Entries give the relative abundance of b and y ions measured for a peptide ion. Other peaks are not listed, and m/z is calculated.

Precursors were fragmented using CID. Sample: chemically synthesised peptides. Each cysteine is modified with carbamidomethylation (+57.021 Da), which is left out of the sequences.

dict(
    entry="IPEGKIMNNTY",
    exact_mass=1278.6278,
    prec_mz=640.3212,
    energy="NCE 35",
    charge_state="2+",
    mz=[583.78, 549.78, 1069.50, 769.43, 940.46, 511.21, 525.30, 883.43, 883.47, 535.25, 997.51, 1166.55, 283.13, 340.19, 397.17, 397.21, 211.14, 755.34, 1098.56, 499.26, 470.73, 442.22, 442.24, 182.08, 385.22, 263.16],
    intensity=[999, 104, 91, 87, 61, 53, 50, 48, 48, 47, 42, 32, 30, 28, 16, 16, 15, 15, 14, 8, 7, 3, 3, 3, 2, 2],
    label=["y(10)^2", "b(10)^2", "y(9)", "b(7)", "y(8)", "y(4)", "b(5)", "y(7)", "b(8)", "y(9)^2", "b(9)", "y(10)", "y(2)", "b(3)", "y(3)", "b(4)", "b(2)", "y(6)", "b(10)", "b(9)^2", "y(8)^2", "y(7)^2", "b(8)^2", "y(1)", "b(7)^2", "b(5)^2"]
)

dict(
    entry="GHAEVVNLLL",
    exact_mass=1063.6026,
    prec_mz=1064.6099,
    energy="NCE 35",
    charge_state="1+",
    mz=[933.52, 820.43, 593.30, 707.35, 494.24, 395.17, 870.53, 799.49, 472.31, 670.45, 1007.59, 571.38],
    intensity=[999, 542, 99, 58, 55, 14, 8, 4, 3, 1, 1, 1],
    label=["b(9)", "b(8)", "b(6)", "b(7)", "b(5)", "b(4)", "y(8)", "y(7)", "y(4)", "y(6)", "y(9)", "y(5)"]
)

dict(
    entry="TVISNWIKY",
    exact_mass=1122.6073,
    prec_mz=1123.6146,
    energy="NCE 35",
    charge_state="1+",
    mz=[701.36, 810.41, 814.45, 923.50, 942.54, 609.34, 723.38, 515.28, 423.26, 401.24, 1022.57, 314.21],
    intensity=[999, 512, 501, 409, 332, 259, 178, 70, 63, 32, 20, 5],
    label=["b(6)", "y(6)", "b(7)", "y(7)", "b(8)", "y(4)", "y(5)", "b(5)", "y(3)", "b(4)", "y(8)", "b(3)"]
)

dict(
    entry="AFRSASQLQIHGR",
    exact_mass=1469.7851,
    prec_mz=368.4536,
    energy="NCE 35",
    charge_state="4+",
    mz=[418.23, 467.26, 469.76, 362.22, 313.51, 426.25, 482.28, 533.28, 241.81, 267.15, 310.66, 462.25, 219.11, 232.14, 305.67, 375.21, 284.50, 175.12, 620.32, 620.33, 374.69, 369.20, 610.34, 431.23, 413.89, 185.10, 495.26, 505.28, 337.19, 748.37, 188.11, 231.63, 723.43, 116.57, 161.43, 204.12, 700.38, 861.46, 989.52],
    intensity=[999, 657, 627, 446, 278, 243, 194, 175, 170, 167, 159, 130, 78, 78, 75, 69, 46, 42, 41, 41, 40, 40, 39, 39, 38, 33, 30, 26, 24, 16, 14, 13, 11, 3, 2, 2, 1, 1, 1],
    label=["y(11)^3", "y(12)^3", "y(8)^2", "y(6)^2", "y(8)^3", "y(7)^2", "y(4)", "b(5)", "y(6)^3", "b(5)^2", "b(6)^2", "b(4)", "b(2)", "y(2)", "y(5)^2", "b(3)", "y(7)^3", "y(1)", "b(6)", "b(11)^2", "b(7)^2", "y(3)", "y(5)", "b(8)^2", "b(11)^3", "y(3)^2", "b(9)^2", "y(9)^2", "y(9)^3", "b(7)", "b(3)^2", "b(4)^2", "y(6)", "y(2)^2", "y(4)^3", "y(5)^3", "y(12)^2", "b(8)", "b(9)"]
)

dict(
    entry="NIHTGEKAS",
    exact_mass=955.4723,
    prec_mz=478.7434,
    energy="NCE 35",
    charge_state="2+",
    mz=[365.18, 365.19, 729.35, 426.22, 592.29, 780.40, 491.25, 652.30, 466.24, 228.13, 421.72, 390.70, 305.18, 177.09, 434.22, 851.44, 523.26, 842.44, 262.13, 246.13],
    intensity=[999, 999, 539, 418, 362, 148, 131, 111, 93, 89, 83, 71, 45, 45, 16, 15, 10, 3, 2, 1],
    label=["y(7)^2", "b(3)", "y(7)", "b(8)^2", "y(6)", "b(7)", "y(5)", "b(6)", "b(4)", "b(2)", "y(8)^2", "b(7)^2", "y(3)", "y(2)", "y(4)", "b(8)", "b(5)", "y(8)", "b(5)^2", "y(5)^2"]
)

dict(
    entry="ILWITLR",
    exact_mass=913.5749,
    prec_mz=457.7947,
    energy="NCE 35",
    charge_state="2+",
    mz=[688.41, 227.18, 502.33, 344.71, 413.25, 389.25, 526.34, 801.50, 288.20, 401.25, 627.39, 740.47, 175.12],
    intensity=[999, 286, 158, 147, 107, 104, 52, 30, 27, 16, 14, 9, 5],
    label=["y(5)", "b(2)", "y(4)", "y(5)^2", "b(3)", "y(3)", "b(4)", "y(6)", "y(2)", "y(6)^2", "b(5)", "b(6)", "y(1)"]
)

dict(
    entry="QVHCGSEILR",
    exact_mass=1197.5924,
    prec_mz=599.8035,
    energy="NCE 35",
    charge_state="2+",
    mz=[582.25, 911.40, 288.20, 1024.49, 175.12, 486.24, 1070.54, 512.75, 401.29, 530.33, 669.28, 525.22, 456.21, 365.19, 228.13, 335.14, 798.32, 309.18, 674.38, 617.36],
    intensity=[999, 943, 741, 598, 288, 136, 68, 67, 67, 66, 56, 53, 35, 32, 26, 18, 18, 17, 13, 5],
    label=["b(5)", "b(8)", "y(2)", "b(9)", "y(1)", "y(8)^2", "y(9)", "b(9)^2", "y(3)", "y(4)", "b(6)", "b(4)", "b(8)^2", "b(3)", "b(2)", "b(6)^2", "b(7)", "y(5)^2", "y(6)", "y(5)"]
)

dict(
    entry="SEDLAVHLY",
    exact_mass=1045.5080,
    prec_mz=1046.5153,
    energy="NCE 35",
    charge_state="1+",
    mz=[865.44, 752.36, 432.22, 715.41, 615.30, 830.44, 531.29, 516.23, 602.33, 332.11, 445.19, 295.17, 959.48],
    intensity=[999, 544, 251, 81, 64, 56, 52, 42, 34, 12, 6, 2, 1],
    label=["b(8)", "b(7)", "y(3)", "y(6)", "b(6)", "y(7)", "y(4)", "b(5)", "y(5)", "b(3)", "b(4)", "y(2)", "y(8)"]
)

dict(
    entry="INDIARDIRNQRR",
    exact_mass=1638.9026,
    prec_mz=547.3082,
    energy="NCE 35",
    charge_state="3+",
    mz=[421.76, 798.41, 527.28, 733.40, 175.12, 456.25, 456.25, 729.42, 534.30, 459.28, 655.35, 683.38, 591.32, 573.32, 706.90, 230.14, 592.84, 287.16, 649.38, 479.27, 365.21, 228.13, 331.22, 342.20, 842.51, 557.32, 911.49, 166.11, 1309.70, 957.53, 1181.64, 1113.63, 1067.60],
    intensity=[999, 813, 349, 143, 87, 43, 43, 29, 23, 22, 19, 17, 15, 13, 12, 11, 11, 11, 9, 8, 8, 7, 7, 6, 5, 5, 4, 2, 1, 1, 1, 1, 1],
    label=["y(6)^2", "b(7)", "b(5)", "b(12)^2", "y(1)", "b(4)", "b(8)^2", "y(5)", "b(9)^2", "y(3)", "b(11)^2", "b(6)", "b(10)^2", "y(4)", "y(11)^2", "y(3)^2", "y(9)^2", "y(4)^2", "y(10)^2", "y(7)^2", "y(5)^2", "b(2)", "y(2)", "b(6)^2", "y(6)", "y(8)^2", "b(8)", "y(2)^2", "b(11)", "y(7)", "b(10)", "y(8)", "b(9)"]
)